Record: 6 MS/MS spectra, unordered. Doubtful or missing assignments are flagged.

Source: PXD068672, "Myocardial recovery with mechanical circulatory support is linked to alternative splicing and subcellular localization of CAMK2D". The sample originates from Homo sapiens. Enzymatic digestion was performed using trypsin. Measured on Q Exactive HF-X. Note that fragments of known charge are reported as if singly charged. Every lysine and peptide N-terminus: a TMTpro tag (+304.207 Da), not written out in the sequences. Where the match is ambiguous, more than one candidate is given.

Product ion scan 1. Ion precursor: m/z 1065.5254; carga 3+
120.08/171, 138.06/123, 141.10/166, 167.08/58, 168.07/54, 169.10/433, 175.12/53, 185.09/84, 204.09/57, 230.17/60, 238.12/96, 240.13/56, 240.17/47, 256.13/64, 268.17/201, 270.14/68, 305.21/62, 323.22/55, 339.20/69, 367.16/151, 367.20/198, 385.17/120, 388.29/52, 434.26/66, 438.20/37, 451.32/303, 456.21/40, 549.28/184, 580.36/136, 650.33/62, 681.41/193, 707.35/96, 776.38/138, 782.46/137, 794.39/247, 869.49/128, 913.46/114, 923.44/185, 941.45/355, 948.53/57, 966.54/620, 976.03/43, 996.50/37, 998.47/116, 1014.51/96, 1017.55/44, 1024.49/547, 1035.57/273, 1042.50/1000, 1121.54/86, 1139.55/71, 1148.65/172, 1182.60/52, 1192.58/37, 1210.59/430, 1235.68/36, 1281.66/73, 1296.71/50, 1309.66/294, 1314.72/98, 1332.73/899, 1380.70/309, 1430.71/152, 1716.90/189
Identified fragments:
  451.32 y1 +K
  580.36 y2 +E
  681.41 y3 +T
  782.46 y4 +T
  869.49 y5 +S
  966.54 y6 +P
  1430.71 y10
  434.26 b1 +E
  549.28 b2 +D
  650.33 b3 +T
  707.35 b4 +G
  794.39 b5 +S
  941.45 b6 +F
  1042.50 b7 +T
  1139.55 b8 +P
  1210.59 b9 +A
  1309.66 b10 +V
  1380.70 b11 +A
  948.53 y6-H2O
  1035.57 y7-H3PO4
  1148.65 y8-H3PO4
  1235.68 y9-H3PO4
  1332.73 y10-H3PO4
  1716.90 y14-H3PO4
  776.38 b5-H2O
  923.44 b6-H2O
  1024.49 b7-H2O
  1121.54 b8-H2O
  1192.58 b9-H2O
  913.46 a6
  1014.51 a7
  1182.60 a9
  1281.66 a10
  141.10 internal-PA-CO
  167.08 internal-PS-H2O
  169.10 internal-PA
  185.09 internal-PS
  238.12 internal-PAS-H2O
  240.13 internal-APA
  256.13 internal-PAS
  268.17 internal-PAV
  270.14 internal-TPA
  339.20 internal-PAVA
  385.17 internal-PASE
  120.08 F immonium
  305.21 whole tag
Match: EDTGSFTPAVAPASEPSLS(ph)PSTTEK
Match confidence: 0.99
Runners-up: none
Elemental formula: C123[13C]14H219N28[15N]4O52P; Theoretical neutral mass: 3193.5565 Da; Mass error: -0.7 ppm; Source protein: Cardiomyopathy-associated protein 5 (CMYA5, Q8N3K9)

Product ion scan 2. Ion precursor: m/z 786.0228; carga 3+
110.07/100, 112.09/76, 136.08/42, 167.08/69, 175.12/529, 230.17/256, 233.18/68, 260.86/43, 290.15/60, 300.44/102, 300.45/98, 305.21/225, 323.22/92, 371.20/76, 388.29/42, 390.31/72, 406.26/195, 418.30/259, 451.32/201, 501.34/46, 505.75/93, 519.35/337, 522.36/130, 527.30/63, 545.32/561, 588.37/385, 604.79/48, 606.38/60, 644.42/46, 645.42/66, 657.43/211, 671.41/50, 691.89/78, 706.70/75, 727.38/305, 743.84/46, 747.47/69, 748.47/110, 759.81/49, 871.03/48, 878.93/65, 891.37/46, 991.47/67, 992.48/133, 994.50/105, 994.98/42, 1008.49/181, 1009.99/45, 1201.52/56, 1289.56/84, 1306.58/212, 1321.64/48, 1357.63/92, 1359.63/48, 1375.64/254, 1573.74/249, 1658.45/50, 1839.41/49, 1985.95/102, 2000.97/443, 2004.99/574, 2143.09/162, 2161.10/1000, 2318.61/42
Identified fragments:
  175.12 y1 +R
  290.15 y2 +D
  545.32 y4 +VR
  1008.49 y8
  604.79 y10²⁺ +AE
  406.26 b1 +T
  519.35 b2 +L
  527.30 y4-H2O
  501.34 b2-H2O
  588.37 b3-H3PO4
  1201.52 b8-H2O
  371.20 internal-DVR
  112.09 R-NH3 immonium
  136.08 Y immonium
  305.21 whole tag
Match: TLS(ph)PT(ph)PSAEGYQDVRDR
Match confidence: 0.70
Runners-up: TLSPT(ph)PS(ph)AEGYQDVRDR, probability 0.20; TLS(ph)PTPS(ph)AEGYQDVRDR, probability 0.05
Source protein: Actin-binding LIM protein 1 (ABLIM1, O14639)

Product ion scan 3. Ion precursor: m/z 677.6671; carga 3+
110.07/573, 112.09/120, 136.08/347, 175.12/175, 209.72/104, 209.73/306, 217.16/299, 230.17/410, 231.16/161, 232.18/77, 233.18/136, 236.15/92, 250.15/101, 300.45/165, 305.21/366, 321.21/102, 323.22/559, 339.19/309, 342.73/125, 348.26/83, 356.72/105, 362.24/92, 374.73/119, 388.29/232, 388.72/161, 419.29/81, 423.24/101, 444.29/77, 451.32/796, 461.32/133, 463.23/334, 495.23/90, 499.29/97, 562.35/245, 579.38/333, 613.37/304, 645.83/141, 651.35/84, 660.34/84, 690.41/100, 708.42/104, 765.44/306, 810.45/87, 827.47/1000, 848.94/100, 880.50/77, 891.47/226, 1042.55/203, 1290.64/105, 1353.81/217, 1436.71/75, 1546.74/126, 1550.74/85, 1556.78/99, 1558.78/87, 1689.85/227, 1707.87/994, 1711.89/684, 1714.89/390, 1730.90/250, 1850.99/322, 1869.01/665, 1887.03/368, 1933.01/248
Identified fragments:
  451.32 y1 +K
  579.38 y2 +Q
  708.42 y3 +E
  765.44 y4 +G
  1042.55 y6 +YN
  461.32 b1 +R
  231.16 b1²⁺
  495.23 b5²⁺
  562.35 y2-NH3
  690.41 y3-H2O
  339.19 b3-H3PO4²⁺
  388.72 b4-H3PO4²⁺
  891.47 b5-H3PO4
  112.09 R-NH3 immonium
  136.08 Y immonium
  305.21 whole tag
Match: RM(ox)S(ph)VDYNGEQK
Match confidence: 0.99
Runners-up: none
Elemental formula: C70[13C]14H138N19[15N]4O30PS; Theoretical neutral mass: 2029.9789 Da; Mass error: +0.3 ppm; Source protein: Inactive phospholipase C-like protein 1 (PLCL1, Q15111)

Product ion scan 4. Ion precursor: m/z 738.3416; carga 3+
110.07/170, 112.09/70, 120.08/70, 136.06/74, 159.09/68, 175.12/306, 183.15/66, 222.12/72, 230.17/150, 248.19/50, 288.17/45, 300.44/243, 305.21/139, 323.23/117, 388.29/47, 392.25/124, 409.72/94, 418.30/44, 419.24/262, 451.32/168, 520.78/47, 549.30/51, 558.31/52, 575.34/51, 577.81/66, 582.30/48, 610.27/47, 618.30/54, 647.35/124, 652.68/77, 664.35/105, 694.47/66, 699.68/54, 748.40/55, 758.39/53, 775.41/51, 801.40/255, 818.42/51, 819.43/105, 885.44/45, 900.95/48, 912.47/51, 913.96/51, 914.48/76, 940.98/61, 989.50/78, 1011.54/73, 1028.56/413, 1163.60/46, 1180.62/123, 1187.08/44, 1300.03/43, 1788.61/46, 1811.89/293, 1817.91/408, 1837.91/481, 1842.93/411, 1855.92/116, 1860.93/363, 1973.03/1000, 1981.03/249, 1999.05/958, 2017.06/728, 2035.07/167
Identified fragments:
  175.12 y1 +R
  419.24 y3 +PF
  575.34 y4 +R
  288.17 y4²⁺
  818.42 y7 +GGE
  409.72 y7²⁺
  1028.56 y9 +PL
  392.25 b1 +S
  558.31 y4-NH3
  801.40 y7-NH3
  914.48 y8-NH3
  1011.54 y9-NH3
  549.30 y10-H3PO4²⁺
  647.35 b3-H3PO4
  748.40 b4-H3PO4
  819.43 b5-H3PO4
  112.09 R-NH3 immonium
  120.08 F immonium
  159.09 W immonium
  305.21 whole tag
Match: SWS(ph)TATS(ph)PLGGERPFR
Match confidence: 0.65
Runners-up: SWST(ph)ATS(ph)PLGGERPFR, probability 0.20; SWSTAT(ph)S(ph)PLGGERPFR, probability 0.10
Source protein: LIM and calponin homology domains-containing protein 1 (LIMCH1, Q9UPQ0)

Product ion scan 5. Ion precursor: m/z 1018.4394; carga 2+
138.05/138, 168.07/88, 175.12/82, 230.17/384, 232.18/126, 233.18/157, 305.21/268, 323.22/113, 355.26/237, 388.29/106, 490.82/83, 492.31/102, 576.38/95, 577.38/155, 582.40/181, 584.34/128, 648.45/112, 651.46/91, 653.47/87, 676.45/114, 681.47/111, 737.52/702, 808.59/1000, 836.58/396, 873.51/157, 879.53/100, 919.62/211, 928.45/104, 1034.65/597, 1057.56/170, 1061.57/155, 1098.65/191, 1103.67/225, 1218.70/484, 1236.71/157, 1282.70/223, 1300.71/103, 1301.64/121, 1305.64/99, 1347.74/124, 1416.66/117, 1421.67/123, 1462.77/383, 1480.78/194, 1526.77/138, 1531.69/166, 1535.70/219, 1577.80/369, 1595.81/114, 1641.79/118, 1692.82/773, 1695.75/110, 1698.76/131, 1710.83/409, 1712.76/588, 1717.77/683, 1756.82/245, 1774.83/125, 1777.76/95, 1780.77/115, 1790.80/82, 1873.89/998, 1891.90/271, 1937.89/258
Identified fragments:
  737.52 b1 +K
  836.58 b2 +V
  1098.65 b4 +M(ox)D
  919.62 b3-CH4SO
  1034.65 b4-CH4SO
  584.34 b5-H3PO4²⁺
  1282.70 b6-H3PO4
  1526.77 b8-H3PO4
  1641.79 b9-H3PO4
  1756.82 b10-H3PO4
  1790.80 b10-CH4SO
  808.59 a2
  305.21 whole tag
Match: KVM(ox)DS(ph)DEDDDY
Match confidence: 0.95
Runners-up: none
Elemental formula: C69[13C]14H129N14[15N]4O36PS; Theoretical neutral mass: 2034.8626 Da; Mass error: +0.8 ppm; Source protein: Programmed cell death protein 5 (PDCD5, O14737)

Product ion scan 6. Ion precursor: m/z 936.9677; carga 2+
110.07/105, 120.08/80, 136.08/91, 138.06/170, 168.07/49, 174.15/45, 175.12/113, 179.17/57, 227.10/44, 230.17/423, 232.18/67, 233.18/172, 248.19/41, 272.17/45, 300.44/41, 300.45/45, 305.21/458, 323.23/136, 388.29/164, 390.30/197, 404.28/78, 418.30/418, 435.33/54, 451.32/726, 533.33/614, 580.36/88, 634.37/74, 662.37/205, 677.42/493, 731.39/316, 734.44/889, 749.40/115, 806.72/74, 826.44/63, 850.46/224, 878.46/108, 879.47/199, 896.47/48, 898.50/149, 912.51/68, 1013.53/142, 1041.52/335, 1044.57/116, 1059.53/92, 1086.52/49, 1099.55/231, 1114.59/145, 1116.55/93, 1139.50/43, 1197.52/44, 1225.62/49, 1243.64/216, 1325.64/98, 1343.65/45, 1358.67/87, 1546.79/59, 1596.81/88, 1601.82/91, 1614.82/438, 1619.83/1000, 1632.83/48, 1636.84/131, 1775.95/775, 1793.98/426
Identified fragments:
  451.32 y1 +K
  580.36 y2 +E
  677.42 y3 +P
  734.44 y4 +G
  1044.57 y6 +FY
  418.30 b1 +L
  533.33 b2 +D
  662.37 b3 +E
  1139.50 b6 +S(ph)FY
  731.39 b4-H3PO4
  878.46 b5-H3PO4
  1041.52 b6-H3PO4
  390.30 a1
  634.37 a3
  120.08 F immonium
  136.08 Y immonium
  305.21 whole tag
Match: LDES(ph)FYGPEK
Match confidence: 0.90
Runners-up: LDESFY(ph)GPEK, probability 0.05
Elemental formula: C70[13C]14H128N13[15N]4O28P; Theoretical neutral mass: 1871.9203 Da; Mass error: +0.3 ppm; Source protein: Cardiomyopathy-associated protein 5 (CMYA5, Q8N3K9)